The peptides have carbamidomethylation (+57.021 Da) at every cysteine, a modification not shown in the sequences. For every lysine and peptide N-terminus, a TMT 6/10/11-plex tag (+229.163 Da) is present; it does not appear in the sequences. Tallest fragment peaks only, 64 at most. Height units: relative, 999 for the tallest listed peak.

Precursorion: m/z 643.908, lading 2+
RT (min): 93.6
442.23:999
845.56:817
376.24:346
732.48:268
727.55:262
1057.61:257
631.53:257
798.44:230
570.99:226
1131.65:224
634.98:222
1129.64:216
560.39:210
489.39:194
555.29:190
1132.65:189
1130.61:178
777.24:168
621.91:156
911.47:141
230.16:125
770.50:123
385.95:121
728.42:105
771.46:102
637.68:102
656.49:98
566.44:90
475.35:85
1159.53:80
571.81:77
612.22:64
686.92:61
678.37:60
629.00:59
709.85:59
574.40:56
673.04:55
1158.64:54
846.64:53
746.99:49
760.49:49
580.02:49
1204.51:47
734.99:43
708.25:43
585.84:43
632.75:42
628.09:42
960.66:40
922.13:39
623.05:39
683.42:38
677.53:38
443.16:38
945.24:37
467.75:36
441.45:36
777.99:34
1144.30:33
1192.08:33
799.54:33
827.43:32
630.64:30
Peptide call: PDLTAALK 0.99
Modified residues: only the fixed ones
Formula: C53[13C]8H105N11[15N]2O16
Calculated monoisotopic mass: 1285.8011 Da
Backbone bonds with an ion: 7 of 7
From protein: Glial fibrillary acidic protein (GFAP, P14136)
Position in protein: 229-236
Species: Homo sapiens
Precursor neutral mass: 1285.801 Da
Residues whose order the peaks leave open: none
Fragment annotation:
- 376.24: y1
- 442.23: b2
- 443.16: b2 isotope
- 489.39: y2
- 555.29: b3
- 560.39: y3
- 631.53: y4
- 634.98: p-H2O++
- 656.49: b4
- 727.55: b5
- 728.42: b5 isotope
- 732.48: y5
- 770.50: a6
- 798.44: b6
- 799.54: b6 isotope
- 845.56: y6
- 846.64: y6 isotope
- 911.47: b7
- 960.66: y7

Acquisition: The sample originates from Homo sapiens. Peptides were generated by digestion with trypsin. The peptide ions were fragmented by CID; the mass spectrometer was Orbitrap Fusion. Expect fragment mass errors of up to 0.5 m/z.